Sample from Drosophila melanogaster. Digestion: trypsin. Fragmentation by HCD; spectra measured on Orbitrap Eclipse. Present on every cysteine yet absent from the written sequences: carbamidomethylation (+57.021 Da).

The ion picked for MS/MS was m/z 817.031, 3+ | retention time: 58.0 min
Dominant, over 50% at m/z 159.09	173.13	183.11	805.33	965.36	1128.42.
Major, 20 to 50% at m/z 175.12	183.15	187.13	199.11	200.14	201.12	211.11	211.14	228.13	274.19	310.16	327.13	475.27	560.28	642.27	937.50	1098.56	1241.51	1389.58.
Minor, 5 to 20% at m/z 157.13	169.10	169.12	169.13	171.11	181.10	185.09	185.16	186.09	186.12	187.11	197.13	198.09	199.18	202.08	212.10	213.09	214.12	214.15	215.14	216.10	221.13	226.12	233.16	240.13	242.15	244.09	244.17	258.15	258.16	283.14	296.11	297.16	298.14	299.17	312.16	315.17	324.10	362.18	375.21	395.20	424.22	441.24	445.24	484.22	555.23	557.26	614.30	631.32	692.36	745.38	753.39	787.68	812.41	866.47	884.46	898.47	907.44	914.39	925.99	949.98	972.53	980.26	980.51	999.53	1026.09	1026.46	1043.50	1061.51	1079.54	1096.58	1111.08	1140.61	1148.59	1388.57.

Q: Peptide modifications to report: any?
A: No.

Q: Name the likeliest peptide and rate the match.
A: FGQNIAPTMTFLYCYSCGYR
ID confidence: near certain

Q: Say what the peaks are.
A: 175.12 = y(1)+ +R, 395.20 = y(3)+ +GY, 555.23 = y(4)+ +C, 642.27 = y(5)+ +S, 805.33 = y(6)+ +Y, 965.36 = y(7)+ +C, 1128.42 = y(8)+ +Y, 1241.51 = y(9)+ +L, 1388.57 = y(10)+ +F, 560.28 = b(5)+, 631.32 = b(6)+ +A, 1061.51 = b(10)+, 614.30 = b(6)-NH3+, 1043.50 = b(10)-H2O+, 299.17 = internal NIA, 424.22 = internal FLY, 1389.58 = y(10)+ isotope

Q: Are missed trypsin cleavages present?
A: Zero missed sites.

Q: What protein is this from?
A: Thioredoxin reductase-like selenoprotein T homolog CG3887 (SelT, Q9VMV6), residues 36 to 55.